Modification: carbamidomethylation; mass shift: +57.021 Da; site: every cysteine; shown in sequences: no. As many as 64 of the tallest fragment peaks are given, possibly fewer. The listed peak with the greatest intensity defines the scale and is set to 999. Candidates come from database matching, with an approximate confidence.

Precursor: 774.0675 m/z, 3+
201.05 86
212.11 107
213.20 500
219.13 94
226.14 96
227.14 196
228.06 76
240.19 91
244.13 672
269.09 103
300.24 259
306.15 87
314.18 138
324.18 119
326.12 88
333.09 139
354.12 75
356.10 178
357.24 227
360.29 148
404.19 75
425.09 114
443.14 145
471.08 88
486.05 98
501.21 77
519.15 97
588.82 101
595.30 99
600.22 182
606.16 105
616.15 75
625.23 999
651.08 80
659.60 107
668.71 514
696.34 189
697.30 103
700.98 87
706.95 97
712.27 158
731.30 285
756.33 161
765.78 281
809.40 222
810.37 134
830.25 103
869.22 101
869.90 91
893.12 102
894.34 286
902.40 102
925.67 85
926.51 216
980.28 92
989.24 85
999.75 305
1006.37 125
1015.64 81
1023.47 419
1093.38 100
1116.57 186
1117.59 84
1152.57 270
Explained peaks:
y3 425.09
y3++ 213.20
y5 595.30
y6 696.34
y7 809.40
y11++ 588.82
y16++ 869.90
y18++ 999.75
b13++ 706.95
b14++ 756.33
b3-NH3 306.15
y6 M+1 697.30
y7 M+1 810.37
Best match: KGHMEFEEVGPGNVLTGLIHR, almost certain
Mods: none | Formula: C102H162N30O30S | Calculated monoisotopic mass: 2319.1794 Da | Protein: Polyketide biosynthesis malonyl CoA-acyl carrier protein transacylase PksC (pksC, O34825) | Protein positions: 258-278 | Species: Bacillus subtilis | Observed mass: 2319.181 Da

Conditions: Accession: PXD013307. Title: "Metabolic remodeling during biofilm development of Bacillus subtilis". The sample originates from Bacillus subtilis subsp. subtilis NCIB 3610 = ATCC 6051 = DSM 10. The enzyme used for digestion was trypsin. Fragmentation method: HCD. Fragment m/z values are accurate only to about 0.5.